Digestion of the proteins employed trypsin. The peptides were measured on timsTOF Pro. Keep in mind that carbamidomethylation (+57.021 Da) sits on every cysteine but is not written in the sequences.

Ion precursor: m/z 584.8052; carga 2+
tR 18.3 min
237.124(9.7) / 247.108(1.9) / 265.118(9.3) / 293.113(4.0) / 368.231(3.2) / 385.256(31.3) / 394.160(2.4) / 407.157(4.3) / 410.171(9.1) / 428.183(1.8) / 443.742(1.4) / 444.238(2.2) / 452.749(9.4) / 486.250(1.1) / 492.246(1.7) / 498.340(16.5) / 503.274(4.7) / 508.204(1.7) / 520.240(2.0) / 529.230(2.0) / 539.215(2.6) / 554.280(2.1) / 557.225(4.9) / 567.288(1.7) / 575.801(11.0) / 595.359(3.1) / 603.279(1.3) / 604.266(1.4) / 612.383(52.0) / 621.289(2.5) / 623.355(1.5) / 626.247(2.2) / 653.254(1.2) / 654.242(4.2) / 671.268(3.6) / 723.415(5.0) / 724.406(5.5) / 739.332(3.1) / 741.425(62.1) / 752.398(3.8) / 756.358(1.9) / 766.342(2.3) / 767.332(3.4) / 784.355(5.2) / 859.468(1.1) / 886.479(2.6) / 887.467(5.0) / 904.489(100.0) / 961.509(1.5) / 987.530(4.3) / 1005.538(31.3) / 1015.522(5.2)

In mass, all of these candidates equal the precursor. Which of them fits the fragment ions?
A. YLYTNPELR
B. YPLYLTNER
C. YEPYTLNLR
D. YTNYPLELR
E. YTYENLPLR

YTYENLPLR, labeled E.

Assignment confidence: high
Identified fragments: y7 = 904.489; y6 = 741.425; y5 = 612.383; y8 = 1005.538; y3 = 385.256; y4 = 498.340; prec-H2O++ = 575.801; a2 = 237.124; y7++ = 452.749; b2 = 265.118; b3-H2O = 410.171; y6-NH3 = 724.406; b6 = 784.355; y7-NH3 = 887.467; y6-H2O = 723.415; b4 = 557.225; y8++ = 503.274; int YEN = 407.157; y8-H2O = 987.530; b5-NH3 = 654.242; int YE = 293.113; b5 = 671.268; b6-NH3 = 767.332; y3-NH3 = 368.231; y5-NH3 = 595.359; b4-H2O = 539.215; y7-H2O = 886.479; int TYE = 394.160; b6-H2O = 766.342; y7-NH3++ = 444.238; int YENL = 520.240; a4 = 529.230; a6 = 756.358; b2-H2O = 247.108; b3 = 428.183; int TYEN = 508.204; y7-H2O++ = 443.742; b5-H2O = 653.254